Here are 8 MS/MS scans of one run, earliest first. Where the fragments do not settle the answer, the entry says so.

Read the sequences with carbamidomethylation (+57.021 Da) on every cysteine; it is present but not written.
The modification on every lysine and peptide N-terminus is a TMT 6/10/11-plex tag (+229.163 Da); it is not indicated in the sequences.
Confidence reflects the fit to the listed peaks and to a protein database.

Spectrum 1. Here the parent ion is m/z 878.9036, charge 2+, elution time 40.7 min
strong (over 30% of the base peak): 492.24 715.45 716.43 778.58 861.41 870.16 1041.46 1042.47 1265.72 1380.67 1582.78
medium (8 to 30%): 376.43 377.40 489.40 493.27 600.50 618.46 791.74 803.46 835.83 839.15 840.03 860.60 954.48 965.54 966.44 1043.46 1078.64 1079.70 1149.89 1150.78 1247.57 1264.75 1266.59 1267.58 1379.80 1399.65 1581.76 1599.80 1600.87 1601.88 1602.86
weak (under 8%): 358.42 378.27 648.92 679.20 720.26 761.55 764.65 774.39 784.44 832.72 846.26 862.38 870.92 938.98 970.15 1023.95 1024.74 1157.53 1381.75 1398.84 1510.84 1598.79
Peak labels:
y3 +SDR	377.40
y4 +D	492.24
y8	954.48
y9 +S	1041.46
y12 +NQD	1398.84
b1 +Q	358.42
b3 +NQ	600.50
b4 +D	715.45
b6 +SY	965.54
b7 +L	1078.64
b9 +AD	1264.75
b10 +D	1379.80
b12 +SD	1581.76
b5-H2O	784.44
b9-NH3	1247.57
y3 isotope	378.27
y4 isotope	493.27
b4 isotope	716.43
b6 isotope	966.44
Peptide candidates:
* QNQDSYLADDSDR at M+1, confident, 99%
Mods: only the fixed ones; Calculated monoisotopic mass: 1754.7910 Da; Explained intensity: 33%; From protein: Nuclear receptor-interacting protein 1 (NRIP1, P48552); Residues: 825-837; Observed mass: 1755.793 Da (M+1 peak)

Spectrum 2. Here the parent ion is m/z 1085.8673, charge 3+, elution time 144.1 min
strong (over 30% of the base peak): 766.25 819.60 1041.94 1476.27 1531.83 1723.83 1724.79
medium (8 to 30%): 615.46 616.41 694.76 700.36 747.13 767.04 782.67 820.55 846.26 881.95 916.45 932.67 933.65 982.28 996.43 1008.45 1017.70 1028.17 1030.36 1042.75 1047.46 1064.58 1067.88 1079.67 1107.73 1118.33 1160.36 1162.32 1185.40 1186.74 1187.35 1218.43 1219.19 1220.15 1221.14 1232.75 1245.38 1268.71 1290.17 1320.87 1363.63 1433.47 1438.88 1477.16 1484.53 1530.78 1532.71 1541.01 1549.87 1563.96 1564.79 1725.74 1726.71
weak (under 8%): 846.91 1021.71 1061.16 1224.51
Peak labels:
y6	615.46
y8 +GF	819.60
y9 +I	932.67
y10 +F	1079.67
y15	1530.78
y15++	766.25
y16++ +C	846.26
b10	1232.75
b11 +M	1363.63
b13 +EA	1563.96
b14 +C	1723.83
b21++	1218.43
y6 isotope	616.41
y8 isotope	820.55
b13 isotope	1564.79
Peptide candidates:
* IIM(+15.99)IGDGATDMEACPPADAFIGFGGNVIR at M+2, tentative, 55%
* IIMIGDGATDM(+15.99)EACPPADAFIGFGGNVIR at M+2, doubtful, 30%
Localization is not certain.
From protein: Phosphoserine phosphatase (PSPH, P78330); Residues: 174-202; Observed mass: 3254.580 Da (M+2 peak)

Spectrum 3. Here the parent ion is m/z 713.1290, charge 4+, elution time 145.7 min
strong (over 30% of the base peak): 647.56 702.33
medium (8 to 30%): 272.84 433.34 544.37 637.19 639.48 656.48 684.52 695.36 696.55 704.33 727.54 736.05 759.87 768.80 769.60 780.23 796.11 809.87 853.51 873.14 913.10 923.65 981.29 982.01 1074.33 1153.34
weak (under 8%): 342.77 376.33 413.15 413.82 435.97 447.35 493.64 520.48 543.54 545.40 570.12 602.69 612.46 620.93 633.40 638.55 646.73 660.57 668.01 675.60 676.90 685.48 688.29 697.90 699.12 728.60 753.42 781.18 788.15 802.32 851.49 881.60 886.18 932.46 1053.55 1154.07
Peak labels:
y1 +K	376.33
y2 +A	447.35
y3 +P	544.37
y3++	272.84
y5 +GT	702.33
b4	612.46
b12++	780.23
b13++ +W	873.14
b15++ +TD	981.29
b16++ +W	1074.33
b18++ +GT	1153.34
y5-H2O	684.52
b5 or y10++	727.54
b7 or b14++	923.65
y3 isotope	545.40
Peptide candidates:
* AIVVDPVHGFMYWTDWGTPAK at M+1, confident, 99%
Mods: only the fixed ones; Calculated monoisotopic mass: 2847.4824 Da; Explained intensity: 30%; From protein: Low-density lipoprotein receptor (LDLR, P01130); Residues: 521-541; Observed mass: 2848.487 Da (M+1 peak)

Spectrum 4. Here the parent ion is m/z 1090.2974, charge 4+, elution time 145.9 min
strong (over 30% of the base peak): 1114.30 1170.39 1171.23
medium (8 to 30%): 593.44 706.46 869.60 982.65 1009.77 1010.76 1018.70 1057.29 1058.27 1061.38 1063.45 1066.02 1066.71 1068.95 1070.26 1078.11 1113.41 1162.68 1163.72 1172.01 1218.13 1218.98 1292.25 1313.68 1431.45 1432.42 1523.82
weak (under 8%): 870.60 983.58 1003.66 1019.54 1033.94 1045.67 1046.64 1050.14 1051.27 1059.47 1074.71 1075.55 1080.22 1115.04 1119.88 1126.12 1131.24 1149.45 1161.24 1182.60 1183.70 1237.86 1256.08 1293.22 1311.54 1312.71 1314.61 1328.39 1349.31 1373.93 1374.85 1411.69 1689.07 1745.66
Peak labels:
y3 +CGK	593.44
y4 +L	706.46
y5 +Y	869.60
y6 +I	982.65
y8 +SI	1182.60
y15++	1009.77
y16++ +L	1066.02
b17++	1057.29
b19++ +LL	1170.39
b20++ +P	1218.98
b22++ +FY	1373.93
b23++ +D	1431.45
b19-H2O++	1161.24
b21++ or y21-H2O++	1292.25
y5 isotope	870.60
y6 isotope	983.58
Peptide candidates:
* NMQEPIALHEM(+15.99)DTSNGVLLPFYDPDTSIIYLCGK at M+2, tentative, 50%
* NM(+15.99)QEPIALHEMDTSNGVLLPFYDPDTSIIYLCGK at M+2, doubtful, 30%
* none of these, doubtful, 20%
Localization is not certain.
Observed mass: 4357.160 Da (M+2 peak)

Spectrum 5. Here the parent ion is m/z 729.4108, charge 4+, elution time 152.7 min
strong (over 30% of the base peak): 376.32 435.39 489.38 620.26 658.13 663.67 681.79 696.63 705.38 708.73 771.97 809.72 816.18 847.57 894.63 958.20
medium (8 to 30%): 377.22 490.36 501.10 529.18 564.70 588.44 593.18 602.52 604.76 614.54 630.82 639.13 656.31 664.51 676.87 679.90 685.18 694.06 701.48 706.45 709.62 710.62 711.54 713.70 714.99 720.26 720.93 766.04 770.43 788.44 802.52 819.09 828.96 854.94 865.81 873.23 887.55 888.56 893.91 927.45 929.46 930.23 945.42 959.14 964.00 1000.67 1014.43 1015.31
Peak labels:
y1 +K	376.32
y2 +L	489.38
y3 +L	602.52
y5 +AE	802.52
y13++	816.18
y14++ +V	865.81
y16+++ +AG	620.26
y17++ +G	958.20
b3 +DDQ	588.44
b5 +VT	788.44
b6 +V	887.55
b7 +I	1000.67
b5-H2O	770.43
b15++ or y15++	893.91
b16++ or y16++	929.46
b6 isotope	888.56
Peptide candidates:
* DDQVTVIGAGVTLHEALAAAELLK and a sodium ion in place of a proton (+21.982 Da), position not fixed by the fragments, fairly confident, 90%
From protein: Transketolase (TKT, P29401); Residues: 500-523; Observed mass: 2913.614 Da

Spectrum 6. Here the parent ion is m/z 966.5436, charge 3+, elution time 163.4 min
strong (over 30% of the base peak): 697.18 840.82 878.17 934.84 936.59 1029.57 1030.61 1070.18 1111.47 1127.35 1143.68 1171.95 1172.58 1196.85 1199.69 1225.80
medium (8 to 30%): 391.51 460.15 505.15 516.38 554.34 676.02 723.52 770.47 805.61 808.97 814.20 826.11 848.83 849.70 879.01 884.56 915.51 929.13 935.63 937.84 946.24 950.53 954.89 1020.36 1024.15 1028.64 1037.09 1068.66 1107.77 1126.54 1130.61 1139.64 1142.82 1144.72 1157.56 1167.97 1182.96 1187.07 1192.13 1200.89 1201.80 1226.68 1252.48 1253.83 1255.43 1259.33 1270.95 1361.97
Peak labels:
y4	516.38
y9	1029.57
y10 +I	1142.82
y11 +G	1199.69
b6	936.59
b10++	697.18
b11++ +F	770.47
b12++ +S	814.20
b14++ +AG	878.17
b15++ +I	934.84
b18++ +GDV	1070.18
b19++ +L	1126.54
b23++	1361.97
y9 isotope	1030.61
y11 isotope	1200.89
Peptide candidates:
* LQQHSIPVFIFSAGIGDVLEEVIR at M+1, confident, 99%
Mods: only the fixed ones; Calculated monoisotopic mass: 2895.6061 Da; Explained intensity: 33%; From protein: Cytosolic 5'-nucleotidase 3A (NT5C3A, Q9H0P0); Residues: 192-215; Observed mass: 2896.609 Da (M+1 peak)

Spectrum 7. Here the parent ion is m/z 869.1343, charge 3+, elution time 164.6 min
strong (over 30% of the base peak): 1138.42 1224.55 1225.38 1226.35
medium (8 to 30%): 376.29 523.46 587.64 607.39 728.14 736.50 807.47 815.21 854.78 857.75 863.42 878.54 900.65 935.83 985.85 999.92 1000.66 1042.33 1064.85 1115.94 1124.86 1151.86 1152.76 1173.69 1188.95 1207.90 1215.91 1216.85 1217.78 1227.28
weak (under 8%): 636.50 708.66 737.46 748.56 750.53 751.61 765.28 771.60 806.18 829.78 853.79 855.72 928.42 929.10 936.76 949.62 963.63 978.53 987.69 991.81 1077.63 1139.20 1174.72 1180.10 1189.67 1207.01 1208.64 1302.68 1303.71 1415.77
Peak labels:
y1 +K	376.29
y2 +F	523.46
y3 +L	636.50
y4 +N	750.53
y8	1151.86
y9 +E(+21.98)	1302.68
y10 +L	1415.77
y10++	708.66
y11++ +L	765.28
y15++	935.83
y18++ +FEE	1138.42
b3 +TFE	607.39
b4 +E	736.50
b5 +A	807.47
b7 +AA	949.62
b8 +Q	1077.63
b11++ +LLE(+21.98)	728.14
b12++ +S	771.60
b13++ +S	815.21
b16++ +VQN	985.85
b17++ +L	1042.33
b18++ +F	1115.94
b9-NH3	1173.69
b13-H2O++	806.18
b6 or y5	878.54
y17++ or y7	1064.85
p-H2O+++	863.42
b4 isotope	737.46
y8 isotope	1152.76
b9-NH3 isotope	1174.72
Peptide candidates:
* TFEEAAAQLLESSVQNLFK plus a sodium ion in place of a proton (+21.982 Da), site not determined, fairly confident, 90%
From protein: General transcription factor 3C polypeptide 4 (GTF3C4, Q9UKN8); Residues: 517-535; Observed mass: 2604.381 Da

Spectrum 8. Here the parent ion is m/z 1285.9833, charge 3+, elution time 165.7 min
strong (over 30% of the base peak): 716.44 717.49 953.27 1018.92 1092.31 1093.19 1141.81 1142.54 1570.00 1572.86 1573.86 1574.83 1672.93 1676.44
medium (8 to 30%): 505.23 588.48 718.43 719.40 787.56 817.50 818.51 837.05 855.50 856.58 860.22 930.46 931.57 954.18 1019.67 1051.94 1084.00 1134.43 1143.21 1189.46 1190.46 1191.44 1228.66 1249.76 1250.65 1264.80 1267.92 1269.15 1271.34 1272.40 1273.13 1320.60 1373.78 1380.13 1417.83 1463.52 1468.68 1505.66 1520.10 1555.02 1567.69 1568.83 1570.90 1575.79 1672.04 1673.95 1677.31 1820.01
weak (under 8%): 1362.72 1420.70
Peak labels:
y4	505.23
y6 +NV	718.43
y7 +V	817.50
y8 +L	930.46
y11 +DGF	1249.76
y12 +L	1362.72
y14 +PL	1572.86
y15 +V	1672.04
y28++	1570.00
b4	588.48
b5 +Q	716.44
b11	1417.83
b16++	953.27
b17++ +M	1018.92
b18++ +F	1092.31
b19++ +V	1141.81
b5 isotope	717.49
Peptide candidates:
* SSLAQPQMM(+15.99)VVSDVADMFVPLLDGFLVNVNESR at M+2, tentative, 40%
* SSLAQPQM(+15.99)MVVSDVADMFVPLLDGFLVNVNESR at M+2, tentative, 40%
* none of these, doubtful, 20%
Localization is not certain.
Observed mass: 3854.928 Da (M+2 peak)

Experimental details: Taxonomy: Homo sapiens. Cleavage enzyme: trypsin. Instrument: Orbitrap Fusion Lumos (fragmentation by CID). Fragment tolerance: 0.5 m/z.